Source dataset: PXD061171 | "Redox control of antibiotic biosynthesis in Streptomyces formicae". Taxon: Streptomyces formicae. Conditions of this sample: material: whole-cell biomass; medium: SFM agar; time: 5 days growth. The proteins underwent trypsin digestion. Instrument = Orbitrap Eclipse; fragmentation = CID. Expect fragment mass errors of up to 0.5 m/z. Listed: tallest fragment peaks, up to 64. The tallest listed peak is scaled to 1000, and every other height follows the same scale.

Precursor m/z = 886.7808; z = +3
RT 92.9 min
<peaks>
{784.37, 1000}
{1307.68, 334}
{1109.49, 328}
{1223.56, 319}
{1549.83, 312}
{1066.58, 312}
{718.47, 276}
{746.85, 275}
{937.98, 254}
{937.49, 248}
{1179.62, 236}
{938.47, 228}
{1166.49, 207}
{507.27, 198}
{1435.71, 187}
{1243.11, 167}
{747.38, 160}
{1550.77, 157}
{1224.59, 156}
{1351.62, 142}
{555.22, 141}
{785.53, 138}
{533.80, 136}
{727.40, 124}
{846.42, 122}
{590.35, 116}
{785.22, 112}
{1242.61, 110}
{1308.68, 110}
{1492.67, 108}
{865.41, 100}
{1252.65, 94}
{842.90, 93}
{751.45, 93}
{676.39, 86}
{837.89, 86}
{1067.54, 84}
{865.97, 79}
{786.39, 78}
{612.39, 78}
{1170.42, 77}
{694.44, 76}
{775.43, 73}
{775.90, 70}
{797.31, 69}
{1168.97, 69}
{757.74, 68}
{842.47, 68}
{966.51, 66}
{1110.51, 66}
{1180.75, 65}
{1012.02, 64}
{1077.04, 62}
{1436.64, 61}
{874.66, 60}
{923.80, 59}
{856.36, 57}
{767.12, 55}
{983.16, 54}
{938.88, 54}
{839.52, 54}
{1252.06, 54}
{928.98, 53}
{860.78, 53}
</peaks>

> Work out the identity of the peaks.
507.27: y4; 727.40: y6; 784.37: y7; 1109.49: y10; 555.22: y10^2; 1166.49: y11; 1223.56: y12; 612.39: y12^2; 1351.62: y13; 983.16: y18^2; 694.44: b3; 751.45: b4; 937.49: b5; 1066.58: b6; 533.80: b6^2; 1179.62: b7; 590.35: b7^2; 1307.68: b8; 1435.71: b9; 718.47: b9^2; 1492.67: b10; 746.85: b10^2; 1549.83: b11; 775.43: b11^2; 937.98: b14^2; 966.51: b15^2; 1168.97: b19^2; 1242.61: b20^2; 865.41: y8-18; 928.98: b14-18^2; 676.39: b3-18 or y13^2; 785.22: y7 iso1; 1067.54: b6 iso1; 1110.51: y10 iso1; 1180.75: b7 iso1; 1224.59: y12 iso1; 1308.68: b8 iso1; 1436.64: b9 iso1; 1550.77: b11 iso1

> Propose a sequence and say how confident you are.
[+304.2071]-ELFGWELQQGGPEVGGYGQFR - 99%

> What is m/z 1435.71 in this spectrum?
m/z 1435.71 = b9; the first 9 residues (ELFGWELQQ), charge 1+.